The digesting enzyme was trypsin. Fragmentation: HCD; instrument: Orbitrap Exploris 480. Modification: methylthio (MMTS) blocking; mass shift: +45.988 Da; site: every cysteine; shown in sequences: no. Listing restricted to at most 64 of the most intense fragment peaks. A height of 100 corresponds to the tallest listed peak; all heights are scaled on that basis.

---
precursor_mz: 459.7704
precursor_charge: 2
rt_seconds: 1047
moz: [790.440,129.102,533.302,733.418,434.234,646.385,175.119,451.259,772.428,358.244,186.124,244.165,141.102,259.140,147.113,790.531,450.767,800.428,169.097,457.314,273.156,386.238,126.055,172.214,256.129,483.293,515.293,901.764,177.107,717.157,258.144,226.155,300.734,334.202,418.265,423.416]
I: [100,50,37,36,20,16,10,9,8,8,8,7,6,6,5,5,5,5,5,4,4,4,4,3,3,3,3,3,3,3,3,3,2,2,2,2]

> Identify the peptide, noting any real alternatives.
KGSIVSATR
Est. probability: 0.99
Competing matches: n/a

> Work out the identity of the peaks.
169.10  b2-NH3+
175.12  y1+
186.12  b2+
256.13  b3-NH3+
258.14  internal GSI
259.14  y2-NH3+
273.16  b3+
358.24  a4+
386.24  b4+
434.23  y4+
450.77  p-H2O++
451.26  p-NH3++
515.29  y5-H2O+
533.30  y5+
646.39  y6+
733.42  y7+
772.43  y8-H2O+
790.44  y8+

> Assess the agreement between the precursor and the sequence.
Taking 459.7720 as the calculated m/z, the error equals -3.5 ppm.

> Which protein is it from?
Uncharacterized protein (AXG93_3817s1060, A0A176W0E5), residues 10 to 18.

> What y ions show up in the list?
y1, y4, y5, y6, y7 and y8.

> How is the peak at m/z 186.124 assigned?
The signal at m/z 186.124 is annotated b2+: the first 2 residues (KG), charge 1+.